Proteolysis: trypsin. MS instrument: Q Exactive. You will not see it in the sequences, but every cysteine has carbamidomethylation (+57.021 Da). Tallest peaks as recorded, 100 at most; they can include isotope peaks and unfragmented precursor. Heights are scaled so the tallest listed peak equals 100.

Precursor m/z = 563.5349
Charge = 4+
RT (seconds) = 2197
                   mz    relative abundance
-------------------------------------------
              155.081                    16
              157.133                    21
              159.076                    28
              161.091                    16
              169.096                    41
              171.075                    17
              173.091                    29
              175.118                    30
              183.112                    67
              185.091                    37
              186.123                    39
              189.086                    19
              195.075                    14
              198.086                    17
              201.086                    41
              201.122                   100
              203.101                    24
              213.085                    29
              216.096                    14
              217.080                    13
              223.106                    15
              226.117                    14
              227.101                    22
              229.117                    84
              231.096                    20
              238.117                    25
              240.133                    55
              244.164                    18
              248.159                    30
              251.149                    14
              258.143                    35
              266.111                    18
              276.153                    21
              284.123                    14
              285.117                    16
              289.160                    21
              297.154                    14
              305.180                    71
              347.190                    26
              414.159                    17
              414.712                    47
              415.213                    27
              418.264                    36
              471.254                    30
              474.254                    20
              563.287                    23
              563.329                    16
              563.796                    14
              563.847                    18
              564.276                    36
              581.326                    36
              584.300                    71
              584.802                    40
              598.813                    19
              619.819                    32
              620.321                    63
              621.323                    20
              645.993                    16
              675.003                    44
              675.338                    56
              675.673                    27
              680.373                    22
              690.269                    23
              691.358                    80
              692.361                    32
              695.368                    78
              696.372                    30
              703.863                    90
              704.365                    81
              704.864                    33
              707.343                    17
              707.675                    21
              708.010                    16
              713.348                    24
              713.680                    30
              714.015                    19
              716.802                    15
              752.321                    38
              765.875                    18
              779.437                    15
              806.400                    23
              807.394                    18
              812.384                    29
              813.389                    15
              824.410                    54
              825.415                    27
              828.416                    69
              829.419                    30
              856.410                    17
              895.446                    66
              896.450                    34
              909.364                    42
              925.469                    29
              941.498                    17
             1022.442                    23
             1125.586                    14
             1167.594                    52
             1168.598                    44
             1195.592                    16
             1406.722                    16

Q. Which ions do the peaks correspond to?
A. y_2+ 276.153; y_3+ 347.190; y_6+ 620.321; y_7+ 691.358; y_8+ 828.416; y_8++ 414.712; y_9+ 941.498; y_9++ 471.254; y_11+ 1167.594; y_11++ 584.300; y_12++ 619.819; y_14+ 1406.722; y_14++ 703.863; y_20+++ 645.993; y_21+++ 675.003; y_22+++ 713.348; b_2+ 229.117; y_2-H2O+ 258.143; a_2+ 201.122; int. GGT-H2O 198.086; int. GGT 216.096; int. PAA 240.133; y_8++ M+1 415.213; y_11++ M+1 584.802; y_6+ M+1 621.323; y_21+++ M+1 675.338; y_21+++ M+2 675.673; y_7+ M+1 692.361; y_14++ M+1 704.365; y_14++ M+2 704.864; y_22+++ M+1 713.680; y_22+++ M+2 714.015; y_8+ M+1 829.419; y_11+ M+1 1168.598

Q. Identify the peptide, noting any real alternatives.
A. LDSGGTEGKPAAPELHASSVAEK - firm, 99%

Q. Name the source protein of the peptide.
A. Uncharacterized LOC115594137 (si:dkey-250d21.1, A0A671VPK0), residues 1943 to 1965.

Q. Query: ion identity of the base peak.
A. The ion a_2+ accounts for m/z 201.122: the first 2 residues (LD), charge 1+, minus CO.

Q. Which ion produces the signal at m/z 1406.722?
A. The identity of the m/z 1406.722 peak is y_14+: the last 14 residues (PAAPELHASSVAEK), charge 1+.